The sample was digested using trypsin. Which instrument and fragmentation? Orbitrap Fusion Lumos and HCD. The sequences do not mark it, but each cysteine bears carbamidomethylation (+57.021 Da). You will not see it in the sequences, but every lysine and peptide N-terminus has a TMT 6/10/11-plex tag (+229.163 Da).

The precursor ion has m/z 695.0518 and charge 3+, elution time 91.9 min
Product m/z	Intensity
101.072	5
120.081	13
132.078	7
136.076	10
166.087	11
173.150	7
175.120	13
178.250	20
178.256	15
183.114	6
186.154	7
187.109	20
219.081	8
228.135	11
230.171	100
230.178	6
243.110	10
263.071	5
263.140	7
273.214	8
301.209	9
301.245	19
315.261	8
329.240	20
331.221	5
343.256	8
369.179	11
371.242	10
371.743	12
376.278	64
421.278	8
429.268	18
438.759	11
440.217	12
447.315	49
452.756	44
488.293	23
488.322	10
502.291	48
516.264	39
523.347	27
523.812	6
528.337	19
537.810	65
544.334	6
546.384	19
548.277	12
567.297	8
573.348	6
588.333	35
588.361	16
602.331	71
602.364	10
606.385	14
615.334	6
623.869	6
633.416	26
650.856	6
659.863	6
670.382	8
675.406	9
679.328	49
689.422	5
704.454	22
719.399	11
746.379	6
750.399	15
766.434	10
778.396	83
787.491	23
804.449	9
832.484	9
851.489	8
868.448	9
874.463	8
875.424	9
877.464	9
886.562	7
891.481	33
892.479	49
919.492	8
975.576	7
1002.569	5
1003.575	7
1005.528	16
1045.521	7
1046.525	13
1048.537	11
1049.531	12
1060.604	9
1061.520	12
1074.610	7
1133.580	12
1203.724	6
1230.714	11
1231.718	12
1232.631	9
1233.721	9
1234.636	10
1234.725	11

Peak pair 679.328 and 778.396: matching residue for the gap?
The two peaks differ by 99.068; this matches valine (V), residue mass 99.068.

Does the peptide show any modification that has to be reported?
Yes. To report: oxidation on M10.

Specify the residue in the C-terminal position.
Lysine, written K.

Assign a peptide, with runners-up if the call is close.
NGDYVLNQVM[+15.9949]ASVAK (0.99)

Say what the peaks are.
101.072: imm Q
136.076: imm Y
230.171: whole tag
376.278: y1
447.315: y2
516.264: b3
546.384: y3
633.416: y4
679.328: b4
704.454: y5
750.399: a5
778.396: b5
787.491: y6-CH4SO
851.489: y6
874.463: b6-NH3
886.562: y7-CH4SO
891.481: b6
1005.528: b7
1060.604: y8-H2O
1133.580: b8

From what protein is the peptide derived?
Citrate lyase alpha chain (Dhaf_4206, B8FTX1), residues 80 to 94.

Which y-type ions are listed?
y1, y2, y3, y4, y5 and y6.

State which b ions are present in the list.
b3, b4, b5, b6, b7 and b8.

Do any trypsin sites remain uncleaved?
It has none.